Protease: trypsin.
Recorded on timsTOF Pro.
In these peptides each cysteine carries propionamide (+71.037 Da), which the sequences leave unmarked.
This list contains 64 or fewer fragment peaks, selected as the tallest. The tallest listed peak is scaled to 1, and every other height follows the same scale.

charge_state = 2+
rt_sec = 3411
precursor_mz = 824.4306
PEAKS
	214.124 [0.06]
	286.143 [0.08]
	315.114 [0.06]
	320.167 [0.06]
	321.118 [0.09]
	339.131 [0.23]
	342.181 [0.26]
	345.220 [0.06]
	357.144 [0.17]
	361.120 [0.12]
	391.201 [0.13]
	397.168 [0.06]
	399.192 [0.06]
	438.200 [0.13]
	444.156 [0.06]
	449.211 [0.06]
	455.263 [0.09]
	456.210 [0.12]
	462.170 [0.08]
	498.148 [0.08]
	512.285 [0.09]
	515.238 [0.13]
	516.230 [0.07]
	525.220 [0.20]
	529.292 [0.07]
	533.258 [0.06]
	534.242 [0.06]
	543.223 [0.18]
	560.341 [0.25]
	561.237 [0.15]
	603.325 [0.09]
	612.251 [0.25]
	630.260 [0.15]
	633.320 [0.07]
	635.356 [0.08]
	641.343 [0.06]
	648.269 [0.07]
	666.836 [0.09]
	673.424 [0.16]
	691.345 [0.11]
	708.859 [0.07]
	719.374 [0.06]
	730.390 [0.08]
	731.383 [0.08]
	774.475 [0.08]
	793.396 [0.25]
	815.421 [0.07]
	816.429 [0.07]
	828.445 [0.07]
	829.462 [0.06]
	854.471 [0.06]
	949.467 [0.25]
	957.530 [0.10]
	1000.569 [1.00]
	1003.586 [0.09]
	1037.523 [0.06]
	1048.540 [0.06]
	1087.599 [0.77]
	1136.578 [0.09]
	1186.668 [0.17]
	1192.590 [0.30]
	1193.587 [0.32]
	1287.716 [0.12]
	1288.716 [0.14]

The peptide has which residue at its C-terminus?
K, lysine.

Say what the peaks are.
b3 361.120
b4-H2O 444.156
b4 462.170
b5-H2O 543.223
y5 560.341
b5 561.237
b6-H2O 630.260
y12-H2O++ 635.356
b6 648.269
y6 673.424
y13++ 731.383
y7 774.475
prec-H2O++ 815.421
y9 1000.569
y10 1087.599
y11 1186.668
y12 1287.716
y12 M+1 1288.716

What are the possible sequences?
1. EGCTVSPETISLNVK, probability 90%